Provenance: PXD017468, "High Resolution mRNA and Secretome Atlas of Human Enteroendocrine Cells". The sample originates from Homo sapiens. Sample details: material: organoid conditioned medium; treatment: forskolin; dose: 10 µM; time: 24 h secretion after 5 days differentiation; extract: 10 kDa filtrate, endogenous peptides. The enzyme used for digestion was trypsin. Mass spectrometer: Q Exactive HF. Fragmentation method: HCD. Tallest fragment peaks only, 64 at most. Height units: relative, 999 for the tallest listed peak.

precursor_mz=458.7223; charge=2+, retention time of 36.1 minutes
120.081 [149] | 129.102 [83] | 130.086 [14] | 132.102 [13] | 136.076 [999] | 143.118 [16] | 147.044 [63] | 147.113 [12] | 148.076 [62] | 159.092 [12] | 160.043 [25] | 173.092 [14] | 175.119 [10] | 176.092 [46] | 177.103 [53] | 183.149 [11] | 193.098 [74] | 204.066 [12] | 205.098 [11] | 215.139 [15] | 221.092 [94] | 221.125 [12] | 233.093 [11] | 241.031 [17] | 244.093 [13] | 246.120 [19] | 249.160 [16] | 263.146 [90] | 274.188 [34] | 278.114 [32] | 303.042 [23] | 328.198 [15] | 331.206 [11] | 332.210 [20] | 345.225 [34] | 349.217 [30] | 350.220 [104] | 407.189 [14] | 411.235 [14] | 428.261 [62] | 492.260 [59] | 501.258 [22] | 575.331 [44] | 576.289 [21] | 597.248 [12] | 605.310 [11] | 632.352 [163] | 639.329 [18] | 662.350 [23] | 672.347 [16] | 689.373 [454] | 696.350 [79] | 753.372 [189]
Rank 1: YGGFM[Oxidation]RGL [99%]
Share of listed intensity explained: 73%; Backbone bonds with an ion: 6 of 7; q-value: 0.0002; Observed mass: 915.430 Da; Termini: one end was not made by the enzyme; Order not shown by the fragments: R6-G7
Fragment ions:
* 120.081 = imm F
* 132.102 = y1
* 136.076 = imm Y
* 177.103 = internal-GF-CO
* 193.098 = a2
* 205.098 = internal-GF
* 221.092 = b2
* 278.114 = b3
* 328.198 = y3-NH3
* 345.225 = y3
* 428.261 = y4-CH4SO
* 492.260 = y4
* 575.331 = y5-CH4SO
* 632.352 = y6-CH4SO
* 639.329 = y5
* 689.373 = y7-CH4SO
* 696.350 = y6
* 753.372 = y7